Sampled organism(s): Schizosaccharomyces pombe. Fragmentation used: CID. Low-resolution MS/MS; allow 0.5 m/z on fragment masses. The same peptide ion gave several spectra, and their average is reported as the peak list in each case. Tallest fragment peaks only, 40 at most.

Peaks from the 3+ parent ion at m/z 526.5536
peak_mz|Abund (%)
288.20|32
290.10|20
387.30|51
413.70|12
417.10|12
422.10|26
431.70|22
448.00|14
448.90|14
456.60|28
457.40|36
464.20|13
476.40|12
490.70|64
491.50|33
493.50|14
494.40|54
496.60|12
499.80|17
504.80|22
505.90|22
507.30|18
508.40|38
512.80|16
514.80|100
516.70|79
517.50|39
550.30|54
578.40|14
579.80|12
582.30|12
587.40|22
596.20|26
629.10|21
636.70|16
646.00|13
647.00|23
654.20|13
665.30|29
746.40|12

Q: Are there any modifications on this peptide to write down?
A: No, there is none to report.

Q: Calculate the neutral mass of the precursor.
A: The neutral mass is 1576.639 Da, from (m/z − 1.00728) × 3.

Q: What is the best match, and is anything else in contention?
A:
* DGDHNGDDSDYVIR (prob. 99%)

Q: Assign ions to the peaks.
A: 514.80 = b10++; 550.30 = y4; 387.30 = y3; 457.40 = b9++; 288.20 = y2; 665.30 = y5; 596.20 = b6 or b11++; 646.00 = y11++ or b12++; 413.70 = b8++